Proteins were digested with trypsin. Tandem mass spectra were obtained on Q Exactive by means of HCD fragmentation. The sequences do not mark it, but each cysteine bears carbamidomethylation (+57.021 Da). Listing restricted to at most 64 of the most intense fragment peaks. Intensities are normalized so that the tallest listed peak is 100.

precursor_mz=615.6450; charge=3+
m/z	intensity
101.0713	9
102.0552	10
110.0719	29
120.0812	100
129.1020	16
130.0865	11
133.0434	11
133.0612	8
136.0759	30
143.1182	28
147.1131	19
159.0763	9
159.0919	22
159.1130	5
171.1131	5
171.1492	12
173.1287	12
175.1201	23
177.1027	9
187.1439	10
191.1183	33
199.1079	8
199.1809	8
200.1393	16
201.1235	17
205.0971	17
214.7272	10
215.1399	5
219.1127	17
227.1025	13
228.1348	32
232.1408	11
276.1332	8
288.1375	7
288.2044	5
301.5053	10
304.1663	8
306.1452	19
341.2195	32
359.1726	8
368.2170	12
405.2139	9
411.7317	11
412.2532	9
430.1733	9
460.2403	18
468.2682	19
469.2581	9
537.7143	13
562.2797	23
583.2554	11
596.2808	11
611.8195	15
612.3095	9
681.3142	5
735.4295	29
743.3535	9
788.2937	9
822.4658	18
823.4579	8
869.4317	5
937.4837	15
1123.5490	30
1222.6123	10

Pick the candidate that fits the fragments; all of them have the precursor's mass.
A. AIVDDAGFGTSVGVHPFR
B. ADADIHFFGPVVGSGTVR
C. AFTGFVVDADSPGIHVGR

(C)
How many b and y ions match? 1 for A, 1 for B and 13 for C.

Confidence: almost certain, 99%
Ion assignments: F immonium 120.0812; a2 191.1183; y11 1123.5490; y7 735.4295; H immonium 110.0719; int(GI-28) 143.1182; y11^2 562.2797; y1 175.1201; int(FTG) 306.1452; y4 468.2682; y9-18^2 460.2403; y8 822.4658; b2 219.1127; int(GF) 205.0971; y12^2 611.8195; y9 937.4837; y7^2 368.2170; y8^2 411.7317; y2 232.1408; y12 1222.6123; int(GF-28) 177.1027; int(TGFV) 405.2139; int(TG) 159.0763; b4-18 359.1726; int(GFV) 304.1663; int(GI) 171.1131